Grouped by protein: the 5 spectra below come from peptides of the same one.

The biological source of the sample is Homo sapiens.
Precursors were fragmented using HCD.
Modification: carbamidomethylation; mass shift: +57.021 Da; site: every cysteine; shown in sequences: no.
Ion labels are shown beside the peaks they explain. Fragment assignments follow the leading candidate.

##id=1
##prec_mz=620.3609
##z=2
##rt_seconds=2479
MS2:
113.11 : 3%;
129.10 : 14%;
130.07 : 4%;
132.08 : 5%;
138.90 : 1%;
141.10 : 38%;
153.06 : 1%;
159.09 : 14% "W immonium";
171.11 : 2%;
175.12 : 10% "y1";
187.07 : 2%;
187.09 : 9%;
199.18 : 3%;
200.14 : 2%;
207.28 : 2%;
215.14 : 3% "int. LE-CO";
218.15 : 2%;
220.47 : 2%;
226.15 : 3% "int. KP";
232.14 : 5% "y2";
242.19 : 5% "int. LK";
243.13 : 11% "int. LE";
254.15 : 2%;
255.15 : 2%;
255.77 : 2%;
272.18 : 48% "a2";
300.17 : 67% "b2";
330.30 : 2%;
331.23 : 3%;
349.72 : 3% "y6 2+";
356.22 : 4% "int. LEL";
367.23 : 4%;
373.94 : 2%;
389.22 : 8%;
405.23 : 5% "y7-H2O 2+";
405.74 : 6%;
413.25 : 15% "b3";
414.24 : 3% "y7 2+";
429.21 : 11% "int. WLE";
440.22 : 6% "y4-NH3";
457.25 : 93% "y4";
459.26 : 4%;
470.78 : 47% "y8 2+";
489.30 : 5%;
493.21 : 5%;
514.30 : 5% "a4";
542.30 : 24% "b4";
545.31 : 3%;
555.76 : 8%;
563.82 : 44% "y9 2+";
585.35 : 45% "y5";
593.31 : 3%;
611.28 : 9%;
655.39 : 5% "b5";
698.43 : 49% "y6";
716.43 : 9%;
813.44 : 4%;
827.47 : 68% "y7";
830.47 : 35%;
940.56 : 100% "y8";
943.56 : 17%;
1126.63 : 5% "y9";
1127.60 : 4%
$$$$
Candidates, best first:
#1 IWLELKPQGR	99%

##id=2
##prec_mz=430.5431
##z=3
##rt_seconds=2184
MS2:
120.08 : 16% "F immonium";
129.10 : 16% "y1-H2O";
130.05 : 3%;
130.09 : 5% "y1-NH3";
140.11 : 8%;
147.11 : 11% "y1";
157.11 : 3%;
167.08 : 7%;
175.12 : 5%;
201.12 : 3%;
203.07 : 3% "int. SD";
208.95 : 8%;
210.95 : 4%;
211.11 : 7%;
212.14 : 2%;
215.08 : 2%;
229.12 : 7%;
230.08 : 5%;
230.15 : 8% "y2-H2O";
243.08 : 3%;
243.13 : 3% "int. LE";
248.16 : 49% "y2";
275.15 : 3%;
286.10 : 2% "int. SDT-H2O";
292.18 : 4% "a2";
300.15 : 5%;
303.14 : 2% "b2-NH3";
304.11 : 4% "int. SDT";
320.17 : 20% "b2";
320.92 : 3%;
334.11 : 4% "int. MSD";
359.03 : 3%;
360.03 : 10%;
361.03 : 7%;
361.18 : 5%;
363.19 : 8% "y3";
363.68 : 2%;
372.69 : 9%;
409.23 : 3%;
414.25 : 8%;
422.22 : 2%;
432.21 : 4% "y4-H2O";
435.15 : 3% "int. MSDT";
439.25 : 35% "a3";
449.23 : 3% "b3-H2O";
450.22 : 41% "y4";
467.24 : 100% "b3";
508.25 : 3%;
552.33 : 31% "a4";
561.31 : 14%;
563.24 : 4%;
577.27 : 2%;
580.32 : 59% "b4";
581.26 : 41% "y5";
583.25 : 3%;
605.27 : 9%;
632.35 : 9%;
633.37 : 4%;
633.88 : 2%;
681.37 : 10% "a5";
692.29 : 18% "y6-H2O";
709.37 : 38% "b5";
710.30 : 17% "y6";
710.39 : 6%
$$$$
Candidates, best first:
#1 RYFLEMSDTK	99%

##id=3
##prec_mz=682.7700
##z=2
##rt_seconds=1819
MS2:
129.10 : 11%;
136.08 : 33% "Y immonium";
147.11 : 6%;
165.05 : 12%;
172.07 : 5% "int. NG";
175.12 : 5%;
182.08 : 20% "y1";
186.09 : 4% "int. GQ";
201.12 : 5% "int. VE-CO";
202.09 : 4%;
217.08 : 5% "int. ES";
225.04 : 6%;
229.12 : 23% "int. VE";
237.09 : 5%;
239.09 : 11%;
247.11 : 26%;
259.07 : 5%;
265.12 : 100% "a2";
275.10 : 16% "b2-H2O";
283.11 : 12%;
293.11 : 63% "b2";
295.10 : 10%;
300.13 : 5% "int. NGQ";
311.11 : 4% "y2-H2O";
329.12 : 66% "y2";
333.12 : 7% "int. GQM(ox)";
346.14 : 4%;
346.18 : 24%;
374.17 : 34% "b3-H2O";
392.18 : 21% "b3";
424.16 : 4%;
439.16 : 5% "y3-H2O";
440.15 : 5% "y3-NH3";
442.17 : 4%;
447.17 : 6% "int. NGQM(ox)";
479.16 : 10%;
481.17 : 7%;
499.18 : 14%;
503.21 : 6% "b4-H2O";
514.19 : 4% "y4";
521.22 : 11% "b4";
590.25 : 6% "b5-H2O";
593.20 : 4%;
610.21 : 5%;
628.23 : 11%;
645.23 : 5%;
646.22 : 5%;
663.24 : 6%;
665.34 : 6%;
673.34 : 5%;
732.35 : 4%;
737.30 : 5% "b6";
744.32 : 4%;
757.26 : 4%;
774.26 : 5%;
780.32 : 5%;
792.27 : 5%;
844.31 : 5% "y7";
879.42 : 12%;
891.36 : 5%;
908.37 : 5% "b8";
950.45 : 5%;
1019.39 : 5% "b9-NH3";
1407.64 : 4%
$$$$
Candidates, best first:
#1 EYVESENGQM(ox)Y	99%

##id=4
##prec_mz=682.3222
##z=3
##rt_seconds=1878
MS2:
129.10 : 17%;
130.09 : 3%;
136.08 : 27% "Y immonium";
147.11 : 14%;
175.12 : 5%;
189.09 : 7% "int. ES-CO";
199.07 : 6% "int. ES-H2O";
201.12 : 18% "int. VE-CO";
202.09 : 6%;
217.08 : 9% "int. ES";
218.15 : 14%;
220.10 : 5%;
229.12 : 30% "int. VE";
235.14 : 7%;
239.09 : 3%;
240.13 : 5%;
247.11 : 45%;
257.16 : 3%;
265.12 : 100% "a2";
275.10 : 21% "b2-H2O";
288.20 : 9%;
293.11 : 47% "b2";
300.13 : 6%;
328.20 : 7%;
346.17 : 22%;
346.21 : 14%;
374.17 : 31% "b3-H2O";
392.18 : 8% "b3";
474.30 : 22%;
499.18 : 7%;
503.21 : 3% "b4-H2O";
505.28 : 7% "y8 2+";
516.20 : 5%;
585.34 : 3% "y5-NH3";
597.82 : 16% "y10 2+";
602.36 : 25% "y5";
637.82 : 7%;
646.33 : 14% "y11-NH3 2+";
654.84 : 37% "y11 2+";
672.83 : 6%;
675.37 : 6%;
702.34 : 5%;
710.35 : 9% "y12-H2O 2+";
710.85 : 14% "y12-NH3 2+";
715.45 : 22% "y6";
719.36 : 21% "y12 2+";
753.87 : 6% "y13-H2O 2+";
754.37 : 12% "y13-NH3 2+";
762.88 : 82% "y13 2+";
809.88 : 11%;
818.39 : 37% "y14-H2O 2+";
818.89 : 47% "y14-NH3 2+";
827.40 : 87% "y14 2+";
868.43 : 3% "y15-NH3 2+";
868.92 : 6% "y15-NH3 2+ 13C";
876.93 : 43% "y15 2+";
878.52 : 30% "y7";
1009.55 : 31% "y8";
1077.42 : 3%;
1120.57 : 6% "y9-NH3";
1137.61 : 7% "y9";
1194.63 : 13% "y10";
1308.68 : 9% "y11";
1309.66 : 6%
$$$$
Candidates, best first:
#1 EYVESENGQMYIQ(deam)KKPT	99%

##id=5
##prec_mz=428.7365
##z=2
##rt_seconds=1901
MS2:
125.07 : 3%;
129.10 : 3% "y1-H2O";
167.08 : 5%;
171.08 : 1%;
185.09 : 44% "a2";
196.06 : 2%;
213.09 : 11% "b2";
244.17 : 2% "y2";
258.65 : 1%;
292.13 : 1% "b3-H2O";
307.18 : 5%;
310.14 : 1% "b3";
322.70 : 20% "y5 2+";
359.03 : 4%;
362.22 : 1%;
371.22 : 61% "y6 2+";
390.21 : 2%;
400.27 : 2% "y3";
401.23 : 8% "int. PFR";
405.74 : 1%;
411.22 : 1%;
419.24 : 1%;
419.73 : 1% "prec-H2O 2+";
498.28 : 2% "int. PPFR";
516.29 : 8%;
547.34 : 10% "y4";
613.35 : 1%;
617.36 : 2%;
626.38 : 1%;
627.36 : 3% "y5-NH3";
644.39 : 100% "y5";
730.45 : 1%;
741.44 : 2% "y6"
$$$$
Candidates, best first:
#1 DPPFRPK	99%

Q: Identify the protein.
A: Protein kinase C theta type (PRKCQ, Q04759).

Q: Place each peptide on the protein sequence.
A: EYVESENGQMY (35-45), EYVESENGQMYIQKKPT (35-51), IWLELKPQGR (105-114), RYFLEMSDTK (120-129), DPPFRPK (648-654).

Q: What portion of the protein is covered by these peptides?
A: Coverage by residue: 44 of 706 (6%).